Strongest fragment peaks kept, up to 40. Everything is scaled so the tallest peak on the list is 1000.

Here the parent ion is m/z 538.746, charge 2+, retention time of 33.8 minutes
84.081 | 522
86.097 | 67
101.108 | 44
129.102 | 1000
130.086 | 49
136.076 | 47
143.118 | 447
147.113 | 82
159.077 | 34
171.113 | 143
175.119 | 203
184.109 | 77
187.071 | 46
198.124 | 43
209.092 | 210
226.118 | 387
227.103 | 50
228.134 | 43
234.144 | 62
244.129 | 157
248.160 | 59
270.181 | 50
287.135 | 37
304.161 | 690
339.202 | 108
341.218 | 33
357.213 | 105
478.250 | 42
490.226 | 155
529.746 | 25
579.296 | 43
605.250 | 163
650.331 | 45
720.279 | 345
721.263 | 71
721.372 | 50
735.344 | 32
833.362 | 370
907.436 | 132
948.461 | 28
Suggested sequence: DKLDDADER (prob. 0.99)
Modified residues: none
Matched intensity: 56%
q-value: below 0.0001
Protein match: RuBisCO large subunit-binding protein subunit alpha, chloroplastic (LOC100806471, I1LL24)
Position in protein: 473-481
Organism: Glycine max
Precursor neutral mass: 1075.477 Da
Order not fixed by the main ion series: D1-K2, A6-D7
Fragment ions:
m/z 84.08: imm(K-NH3)
m/z 86.10: imm(L/I)
m/z 101.11: imm(K)
m/z 159.08: int(DA-CO)
m/z 175.12: y1
m/z 187.07: int(DA)
m/z 226.12: b2-H2O
m/z 227.10: b2-NH3
m/z 244.13: b2
m/z 287.14: y2-NH3
m/z 304.16: y2
m/z 339.20: b3-H2O
m/z 357.21: b3
m/z 490.23: y4
m/z 529.75: precursor-H2O++
m/z 605.25: y5
m/z 720.28: y6
m/z 833.36: y7

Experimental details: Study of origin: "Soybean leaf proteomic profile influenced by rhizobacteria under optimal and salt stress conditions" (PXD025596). Taxonomy: Glycine max. Recorded for this sample: material: leaf; setting: growth chamber, vermiculite; time: 28 days after planting. Peptides were produced with trypsin as the protease. The instrument was Q Exactive HF.